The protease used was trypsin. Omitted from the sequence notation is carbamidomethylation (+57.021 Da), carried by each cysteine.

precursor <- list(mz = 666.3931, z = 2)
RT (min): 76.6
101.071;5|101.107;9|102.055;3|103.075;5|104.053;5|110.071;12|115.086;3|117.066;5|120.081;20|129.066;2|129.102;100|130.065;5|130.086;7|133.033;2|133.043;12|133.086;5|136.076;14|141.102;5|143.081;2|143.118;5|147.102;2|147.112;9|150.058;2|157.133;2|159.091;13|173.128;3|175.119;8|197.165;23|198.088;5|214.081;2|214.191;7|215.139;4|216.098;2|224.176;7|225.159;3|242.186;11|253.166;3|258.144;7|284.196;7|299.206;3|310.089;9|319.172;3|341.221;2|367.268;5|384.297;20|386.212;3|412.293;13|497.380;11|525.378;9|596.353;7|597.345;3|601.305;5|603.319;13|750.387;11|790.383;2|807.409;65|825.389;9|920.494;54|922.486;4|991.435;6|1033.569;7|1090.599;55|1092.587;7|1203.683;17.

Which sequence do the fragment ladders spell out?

For the precursor at m/z 666.3931 in charge state 2+, the neutral mass is 1330.772 Da.

y series, reading in from the C-terminus, initial value water plus a proton (19.018):
y1 175.119: +156.101 = R
y3 319.172: +144.053 = a gap that could be G + S
y 603.319: +284.147 = a gap that could be F + H, or Q + R
y 750.387: +147.068 = F
y 807.409: +57.022 = G
y 920.494: +113.085 = L/I
y 1033.569: +113.075 = L/I
y 1090.599: +57.030 = G
y 1203.683: +113.084 = L/I
From: last y ion; to: whole peptide (MH+); difference: 128.10 = K

b series from the N-terminal end, starting value H+ (1.007):
b2 242.186: +241.179 = a gap that could be K + L/I
b3 299.206: +57.020 = G
b4 412.293: +113.087 = L/I
b5 525.378: +113.085 = L/I

These steps get as far as KLGLLGF<284.147><144.053>R, leaving the gaps open. L stands for leucine or isoleucine, which have the same mass.

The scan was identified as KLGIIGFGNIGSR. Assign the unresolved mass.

- GNI: calculated 284.148, observed 284.147
- GS: calculated 144.053, observed 144.053
Calculated mass 1330.772 Da; observed 1330.772 Da.

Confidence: 0.99
Assignments:
a1: 101.107
imm F: 120.081
y1: 175.119
a2: 214.191
b2-H2O: 224.176
b2-NH3: 225.159
b2: 242.186
int. IGS: 258.144
int. LGI: 284.196
b3: 299.206
y3: 319.172
int. GIIG: 341.221
a4: 384.297
b4: 412.293
a5: 497.380
b5: 525.378
y6: 603.319
y7: 750.387
y8-NH3: 790.383
y8: 807.409
y9: 920.494
y10: 1033.569
y11: 1090.599
y12: 1203.683